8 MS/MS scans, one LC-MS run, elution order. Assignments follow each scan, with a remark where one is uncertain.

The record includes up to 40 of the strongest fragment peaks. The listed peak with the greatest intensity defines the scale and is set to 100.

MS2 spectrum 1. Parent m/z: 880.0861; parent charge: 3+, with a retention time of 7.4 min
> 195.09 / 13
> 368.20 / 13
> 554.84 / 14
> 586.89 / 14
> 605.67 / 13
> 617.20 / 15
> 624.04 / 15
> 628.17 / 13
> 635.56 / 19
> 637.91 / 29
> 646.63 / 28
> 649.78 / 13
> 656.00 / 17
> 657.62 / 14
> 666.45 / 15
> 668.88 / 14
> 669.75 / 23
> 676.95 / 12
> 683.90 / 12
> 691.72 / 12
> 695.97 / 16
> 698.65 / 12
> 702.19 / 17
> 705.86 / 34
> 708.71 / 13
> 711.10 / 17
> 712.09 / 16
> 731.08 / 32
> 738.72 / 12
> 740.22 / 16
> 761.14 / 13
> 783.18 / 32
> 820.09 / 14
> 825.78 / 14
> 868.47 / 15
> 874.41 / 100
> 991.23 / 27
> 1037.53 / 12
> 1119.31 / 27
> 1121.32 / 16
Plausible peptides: no confident match

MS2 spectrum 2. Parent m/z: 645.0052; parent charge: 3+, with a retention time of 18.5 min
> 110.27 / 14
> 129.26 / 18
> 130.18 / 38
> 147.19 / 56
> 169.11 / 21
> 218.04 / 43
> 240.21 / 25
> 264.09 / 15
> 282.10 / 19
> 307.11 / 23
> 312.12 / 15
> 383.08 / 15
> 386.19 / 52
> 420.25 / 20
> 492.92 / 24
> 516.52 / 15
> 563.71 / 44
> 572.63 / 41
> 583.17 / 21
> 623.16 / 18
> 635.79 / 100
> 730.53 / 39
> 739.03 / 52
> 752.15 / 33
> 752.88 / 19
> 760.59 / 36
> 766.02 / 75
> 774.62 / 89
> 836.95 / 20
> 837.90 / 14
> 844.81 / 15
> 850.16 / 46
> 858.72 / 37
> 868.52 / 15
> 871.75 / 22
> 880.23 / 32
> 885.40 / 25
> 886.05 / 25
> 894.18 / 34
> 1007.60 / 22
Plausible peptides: not identified

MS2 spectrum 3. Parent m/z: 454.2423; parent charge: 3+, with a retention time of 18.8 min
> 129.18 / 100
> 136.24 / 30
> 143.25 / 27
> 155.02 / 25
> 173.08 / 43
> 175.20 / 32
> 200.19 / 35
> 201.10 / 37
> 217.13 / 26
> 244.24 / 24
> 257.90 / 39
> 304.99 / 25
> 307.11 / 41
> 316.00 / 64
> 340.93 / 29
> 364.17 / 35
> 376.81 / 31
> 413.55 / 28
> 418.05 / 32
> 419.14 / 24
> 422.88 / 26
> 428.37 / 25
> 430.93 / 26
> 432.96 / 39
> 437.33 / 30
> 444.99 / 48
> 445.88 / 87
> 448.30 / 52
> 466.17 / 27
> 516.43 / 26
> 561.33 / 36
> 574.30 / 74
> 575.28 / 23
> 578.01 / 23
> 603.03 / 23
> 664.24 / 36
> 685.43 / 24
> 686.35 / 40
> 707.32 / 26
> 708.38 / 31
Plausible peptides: none found

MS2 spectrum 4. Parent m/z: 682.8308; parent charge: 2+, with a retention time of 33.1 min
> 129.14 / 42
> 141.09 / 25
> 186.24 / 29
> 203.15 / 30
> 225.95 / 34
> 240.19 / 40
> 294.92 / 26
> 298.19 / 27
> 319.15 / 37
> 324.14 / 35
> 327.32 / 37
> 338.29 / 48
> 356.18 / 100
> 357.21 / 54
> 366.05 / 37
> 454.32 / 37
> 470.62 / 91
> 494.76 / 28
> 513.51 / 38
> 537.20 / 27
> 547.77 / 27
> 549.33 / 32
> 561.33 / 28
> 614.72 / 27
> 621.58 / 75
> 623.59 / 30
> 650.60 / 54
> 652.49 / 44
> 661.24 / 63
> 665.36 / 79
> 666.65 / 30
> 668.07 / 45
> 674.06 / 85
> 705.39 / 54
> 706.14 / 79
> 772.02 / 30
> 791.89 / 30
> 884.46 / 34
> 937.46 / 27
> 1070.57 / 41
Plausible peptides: none found

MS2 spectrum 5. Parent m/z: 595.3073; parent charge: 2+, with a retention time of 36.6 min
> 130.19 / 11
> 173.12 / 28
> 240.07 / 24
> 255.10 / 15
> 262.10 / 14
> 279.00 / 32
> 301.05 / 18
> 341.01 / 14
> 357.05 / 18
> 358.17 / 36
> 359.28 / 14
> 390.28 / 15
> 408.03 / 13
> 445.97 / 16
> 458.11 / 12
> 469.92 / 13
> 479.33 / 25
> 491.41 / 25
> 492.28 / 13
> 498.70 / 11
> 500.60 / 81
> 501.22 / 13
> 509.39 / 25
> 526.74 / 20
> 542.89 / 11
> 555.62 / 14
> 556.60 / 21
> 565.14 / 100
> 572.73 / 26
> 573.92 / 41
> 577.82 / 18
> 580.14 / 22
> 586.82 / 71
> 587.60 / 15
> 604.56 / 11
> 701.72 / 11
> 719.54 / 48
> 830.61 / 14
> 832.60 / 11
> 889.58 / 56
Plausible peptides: no peptide assigned

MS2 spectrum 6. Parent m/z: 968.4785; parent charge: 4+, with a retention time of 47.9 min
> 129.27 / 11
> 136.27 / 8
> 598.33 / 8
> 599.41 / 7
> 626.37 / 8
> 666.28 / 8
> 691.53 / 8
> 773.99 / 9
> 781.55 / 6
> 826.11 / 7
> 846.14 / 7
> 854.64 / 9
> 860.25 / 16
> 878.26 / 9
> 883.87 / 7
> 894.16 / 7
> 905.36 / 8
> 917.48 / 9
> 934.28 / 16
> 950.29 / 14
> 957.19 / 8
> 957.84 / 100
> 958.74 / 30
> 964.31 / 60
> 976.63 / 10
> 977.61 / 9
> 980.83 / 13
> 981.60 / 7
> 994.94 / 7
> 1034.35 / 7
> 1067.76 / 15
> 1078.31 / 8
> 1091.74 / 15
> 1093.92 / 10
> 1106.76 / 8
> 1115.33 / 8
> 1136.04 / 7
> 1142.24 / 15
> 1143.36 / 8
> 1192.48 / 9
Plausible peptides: unassigned

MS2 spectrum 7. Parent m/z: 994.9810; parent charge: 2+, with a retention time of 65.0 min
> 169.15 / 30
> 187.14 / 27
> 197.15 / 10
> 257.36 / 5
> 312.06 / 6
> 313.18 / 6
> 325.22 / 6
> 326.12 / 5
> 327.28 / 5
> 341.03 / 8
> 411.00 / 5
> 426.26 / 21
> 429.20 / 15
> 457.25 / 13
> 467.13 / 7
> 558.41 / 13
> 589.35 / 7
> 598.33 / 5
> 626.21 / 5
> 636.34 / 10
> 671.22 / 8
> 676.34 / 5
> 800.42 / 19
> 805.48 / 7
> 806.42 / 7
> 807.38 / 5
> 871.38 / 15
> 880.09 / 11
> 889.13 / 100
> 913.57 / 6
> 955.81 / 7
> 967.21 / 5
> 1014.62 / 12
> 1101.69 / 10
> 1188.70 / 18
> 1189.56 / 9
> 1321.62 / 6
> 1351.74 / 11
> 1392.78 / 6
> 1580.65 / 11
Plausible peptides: none found

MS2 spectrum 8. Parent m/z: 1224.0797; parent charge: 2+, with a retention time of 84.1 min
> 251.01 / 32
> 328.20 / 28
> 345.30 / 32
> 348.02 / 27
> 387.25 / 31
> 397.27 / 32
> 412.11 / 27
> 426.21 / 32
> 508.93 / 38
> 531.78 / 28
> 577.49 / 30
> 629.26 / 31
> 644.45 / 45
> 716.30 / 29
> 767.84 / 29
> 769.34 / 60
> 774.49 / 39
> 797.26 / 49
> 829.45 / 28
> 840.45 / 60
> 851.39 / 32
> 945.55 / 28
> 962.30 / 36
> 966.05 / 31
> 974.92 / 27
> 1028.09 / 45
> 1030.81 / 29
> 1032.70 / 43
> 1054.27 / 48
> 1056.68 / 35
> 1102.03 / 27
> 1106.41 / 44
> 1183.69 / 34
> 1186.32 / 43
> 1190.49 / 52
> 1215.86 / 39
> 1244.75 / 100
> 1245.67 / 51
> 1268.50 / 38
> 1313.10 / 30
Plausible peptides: {"IGVNEAMAAAFQPSDADDVALADR": "possible"}
Fragment assignments:
> 251.01 / 32 (unassigned)
> 328.20 / 28 (unassigned)
> 345.30 / 32 (unassigned)
> 348.02 / 27 (unassigned)
> 387.25 / 31 (unassigned)
> 397.27 / 32 (unassigned)
> 412.11 / 27 (unassigned)
> 426.21 / 32 (unassigned)
> 508.93 / 38 (unassigned)
> 531.78 / 28 (unassigned)
> 577.49 / 30 (unassigned)
> 629.26 / 31 (unassigned)
> 644.45 / 45 (y6+)
> 716.30 / 29 (unassigned)
> 767.84 / 29 (unassigned)
> 769.34 / 60 (b8-NH3+)
> 774.49 / 39 (unassigned)
> 797.26 / 49 (unassigned)
> 829.45 / 28 (a9+)
> 840.45 / 60 (b9-NH3+)
> 851.39 / 32 (unassigned)
> 945.55 / 28 (y9+)
> 962.30 / 36 (unassigned)
> 966.05 / 31 (unassigned)
> 974.92 / 27 (unassigned)
> 1028.09 / 45 (unassigned)
> 1030.81 / 29 (unassigned)
> 1032.70 / 43 (y20++)
> 1054.27 / 48 (unassigned)
> 1056.68 / 35 (unassigned)
> 1102.03 / 27 (unassigned)
> 1106.41 / 44 (unassigned)
> 1183.69 / 34 (unassigned)
> 1186.32 / 43 (unassigned)
> 1190.49 / 52 (unassigned)
> 1215.86 / 39 (unassigned)
> 1244.75 / 100 (y12+)
> 1245.67 / 51 (y12+ isotope)
> 1268.50 / 38 (unassigned)
> 1313.10 / 30 (unassigned)

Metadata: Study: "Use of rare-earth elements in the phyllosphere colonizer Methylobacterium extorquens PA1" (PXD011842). Sampled organism(s): Methylorubrum extorquens PA1. Sample conditions: strain: PA1; material: bacterial cells. The peptides result from digestion with trypsin. Acquired on Orbitrap Fusion with HCD. Fragment tolerance: 0.5 m/z.